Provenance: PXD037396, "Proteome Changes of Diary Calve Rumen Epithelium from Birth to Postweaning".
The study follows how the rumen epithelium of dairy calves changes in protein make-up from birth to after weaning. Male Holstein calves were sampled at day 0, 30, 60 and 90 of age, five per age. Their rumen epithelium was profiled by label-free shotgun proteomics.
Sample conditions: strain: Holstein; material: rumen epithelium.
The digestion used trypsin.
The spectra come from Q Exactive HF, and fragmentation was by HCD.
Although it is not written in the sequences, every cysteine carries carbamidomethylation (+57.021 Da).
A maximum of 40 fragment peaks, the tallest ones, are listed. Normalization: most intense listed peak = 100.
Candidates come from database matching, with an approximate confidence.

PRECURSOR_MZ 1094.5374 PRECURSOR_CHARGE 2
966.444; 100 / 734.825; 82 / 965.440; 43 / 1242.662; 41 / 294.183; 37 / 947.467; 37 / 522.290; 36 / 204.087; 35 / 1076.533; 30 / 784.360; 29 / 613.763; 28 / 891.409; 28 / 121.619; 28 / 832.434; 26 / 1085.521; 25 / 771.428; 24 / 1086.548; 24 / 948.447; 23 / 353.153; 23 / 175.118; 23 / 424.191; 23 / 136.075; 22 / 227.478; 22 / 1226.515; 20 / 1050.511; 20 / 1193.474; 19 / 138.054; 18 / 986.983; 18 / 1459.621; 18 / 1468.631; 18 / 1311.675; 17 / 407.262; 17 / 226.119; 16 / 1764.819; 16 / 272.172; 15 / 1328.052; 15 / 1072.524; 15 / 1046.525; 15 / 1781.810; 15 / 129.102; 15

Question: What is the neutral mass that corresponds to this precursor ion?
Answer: 2187.060 Da [(m/z − 1.00728) × 2].

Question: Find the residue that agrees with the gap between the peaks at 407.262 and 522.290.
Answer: The peaks are 115.028 apart, matching aspartate (D) with residue mass 115.027.

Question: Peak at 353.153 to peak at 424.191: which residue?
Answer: The spacing comes out at 71.038. That corresponds to alanine (A), residue mass 71.037.

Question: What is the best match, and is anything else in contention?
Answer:
  NTHATTHNAYDLEVVDIFK (very high)

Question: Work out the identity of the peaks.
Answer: 129.10 (y(1)-18) | 136.08 (imm Y) | 294.18 (y(2)) | 353.15 (b(3)) | 407.26 (y(3)) | 424.19 (b(4)) | 522.29 (y(4)) | 613.76 (b(11)(2+)) | 734.83 (b(13)(2+)) | 784.36 (b(14)(2+)) | 832.43 (y(14)(2+)) | 891.41 (b(16)(2+)) | 986.98 (y(17)(2+)) | 1085.52 (p-18(2+)) | 1226.52 (b(11)) | 1311.68 (y(11)) | 1468.63 (b(13)) | 1781.81 (b(16))

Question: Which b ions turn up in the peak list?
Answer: b3, b4, b11, b13, b14 and b16.

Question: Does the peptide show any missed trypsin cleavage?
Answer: It has none.